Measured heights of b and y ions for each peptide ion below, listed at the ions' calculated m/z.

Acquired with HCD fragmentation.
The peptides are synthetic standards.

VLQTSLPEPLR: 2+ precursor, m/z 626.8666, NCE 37
175.119 : 16 (y1)
213.160 : 17 (b2)
306.179 : 8 (y5(2+))
341.218 : 7 (b3)
385.256 : 47 (y3)
442.266 : 1 (b4)
514.298 : 4 (y4)
611.351 : 100 (y5)
724.435 : 17 (y6)
811.467 : 34 (y7)
868.477 : 3 (b8)
912.515 : 44 (y8)
1040.573 : 20 (y9)
1153.658 : 2 (y10)

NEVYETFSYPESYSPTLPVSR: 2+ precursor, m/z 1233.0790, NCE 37
175.119 : 21 (y1)
244.093 : 73 (b2)
262.151 : 9 (y2)
343.161 : 59 (b3)
458.272 : 54 (y4)
571.356 : 5 (y5)
635.267 : 6 (b5)
769.457 : 20 (y7)
856.489 : 9 (y8)
1019.552 : 6 (y9)
1106.584 : 18 (y10)
1332.679 : 100 (y12)
1495.743 : 17 (y13)
1582.775 : 12 (y14)
1729.843 : 10 (y15)
1830.891 : 8 (y16)

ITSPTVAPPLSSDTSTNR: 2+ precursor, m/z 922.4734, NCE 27
578.289 : 3 (y5)
587.789 : 31 (y11(2+))
599.340 : 4 (b6)
623.307 : 2 (y12(2+))
670.377 : 8 (b7)
771.892 : 16 (y15(2+))
780.348 : 2 (y7)
815.408 : 5 (y16(2+))
867.380 : 3 (y8)
1077.517 : 7 (y10)
1174.570 : 100 (y11)
1245.607 : 36 (y12)
1344.675 : 4 (y13)
1445.723 : 2 (y14)
1542.776 : 2 (y15)

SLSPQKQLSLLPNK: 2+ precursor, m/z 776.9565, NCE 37
147.113 : 11 (y1)
201.123 : 21 (b2)
261.156 : 27 (y2)
288.155 : 6 (b3)
358.208 : 100 (y3)
471.293 : 11 (y4)
513.267 : 5 (b5)
584.377 : 2 (y5)
633.382 : 13 (y11(2+))
671.409 : 7 (y6)
676.898 : 2 (y12(2+))
769.420 : 10 (b7)
784.493 : 5 (y7)
882.504 : 11 (b8)
912.551 : 3 (y8)
969.536 : 5 (b9)
1040.646 : 8 (y9)
1082.620 : 6 (b10)
1195.704 : 3 (b11)
1265.758 : 8 (y11)
1352.790 : 2 (y12)

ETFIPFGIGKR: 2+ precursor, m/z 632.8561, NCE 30
175.119 : 3 (y1)
231.098 : 5 (b2)
360.235 : 2 (y3)
378.166 : 19 (b3)
387.735 : 16 (y7(2+))
444.277 : 3 (y8(2+))
491.250 : 2 (b4)
517.811 : 1 (y9(2+))
530.341 : 3 (y5)
677.409 : 3 (y6)
774.462 : 100 (y7)
887.546 : 6 (y8)
1034.615 : 5 (y9)

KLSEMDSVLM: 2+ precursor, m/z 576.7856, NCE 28
150.058 : 60 (y1)
242.186 : 3 (b2)
263.142 : 45 (y2)
362.211 : 1 (y3)
396.184 : 3 (b7(2+))
445.718 : 3 (b8(2+))
458.261 : 2 (b4)
502.260 : 2 (b9(2+))
704.328 : 5 (b6)
791.360 : 18 (b7)
890.429 : 100 (b8)
1003.513 : 45 (b9)

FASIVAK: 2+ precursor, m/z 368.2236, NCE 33
147.113 : 67 (y1)
218.150 : 100 (y2)
219.113 : 29 (b2)
306.145 : 7 (b3)
317.218 : 78 (y3)
430.302 : 13 (y4)
517.334 : 58 (y5)
588.372 : 57 (y6)

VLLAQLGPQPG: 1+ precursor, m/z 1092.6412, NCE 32
173.092 : 34 (y2)
213.160 : 49 (b2)
301.151 : 6 (y3)
326.244 : 67 (b3)
397.281 : 53 (b4)
398.203 : 70 (y4)
455.225 : 64 (y5)
525.340 : 100 (b5)
568.309 : 49 (y6)
638.424 : 59 (b6)
695.445 : 39 (b7)
696.367 : 13 (y7)
767.405 : 4 (y8)
792.498 : 9 (b8)
880.489 : 2 (y9)
920.556 : 15 (b9)

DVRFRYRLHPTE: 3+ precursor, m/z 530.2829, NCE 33
148.060 : 41 (y1)
249.108 : 45 (y2)
337.690 : 9 (b5(2+))
346.161 : 100 (y3)
371.204 : 5 (b3)
483.220 : 5 (y4)
497.272 : 14 (b7(2+))
518.272 : 5 (b4)
553.815 : 9 (b8(2+))
609.823 : 9 (y9(2+))
622.344 : 68 (b9(2+))

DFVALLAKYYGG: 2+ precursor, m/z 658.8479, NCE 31
133.061 : 15 (y2)
263.103 : 100 (b2)
296.124 : 10 (y3)
362.171 : 62 (b3)
433.208 : 48 (b4)
459.187 : 6 (y4)
546.292 : 24 (b5)
587.282 : 27 (y5)
658.320 : 46 (y6)
730.413 : 8 (b7)
771.404 : 32 (y7)
858.508 : 2 (b8)
884.488 : 19 (y8)
955.525 : 25 (y9)
1021.572 : 15 (b9)
1054.593 : 4 (y10)
1184.635 : 3 (b10)

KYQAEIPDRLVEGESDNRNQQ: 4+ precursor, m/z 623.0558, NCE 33
147.076 : 100 (y1)
275.135 : 5 (y2)
292.166 : 13 (b2)
310.656 : 4 (b5(2+))
389.178 : 1 (y3)
420.224 : 11 (b3)
431.194 : 1 (y7(2+))
491.261 : 12 (b4)
545.279 : 7 (y4)
551.288 : 7 (b9(2+))
607.830 : 8 (b10(2+))
620.304 : 47 (b5)
657.364 : 17 (b11(2+))
659.322 : 20 (y5)
701.015 : 7 (b18(3+))
721.886 : 16 (b12(2+))
733.388 : 23 (b6)
739.029 : 11 (b19(3+))
750.396 : 24 (b13(2+))
772.874 : 2 (y13(2+))
774.349 : 10 (y6)
781.716 : 17 (b20(3+))
814.918 : 18 (b14(2+))
830.388 : 1 (y14(2+))
858.434 : 3 (b15(2+))
861.381 : 13 (y7)
878.914 : 6 (y15(2+))
915.947 : 5 (b16(2+))
945.468 : 2 (b8)
1035.496 : 2 (y18(2+))
1099.525 : 4 (y19(2+))
1108.041 : 3 (b19(2+))

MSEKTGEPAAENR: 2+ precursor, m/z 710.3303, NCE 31
175.119 : 5 (y1)
219.080 : 7 (b2)
289.162 : 19 (y2)
348.122 : 9 (b3)
418.204 : 4 (y3)
476.217 : 15 (b4)
489.242 : 5 (y4)
536.773 : 32 (y10(2+))
560.279 : 4 (y5)
577.265 : 23 (b5)
601.294 : 11 (y11(2+))
634.286 : 4 (b6)
644.810 : 22 (y12(2+))
657.331 : 97 (y6)
763.329 : 21 (b7)
786.374 : 10 (y7)
843.396 : 64 (y8)
944.443 : 100 (y9)
1002.456 : 2 (b10)
1072.538 : 10 (y10)
1131.499 : 4 (b11)
1201.581 : 4 (y11)
1288.613 : 3 (y12)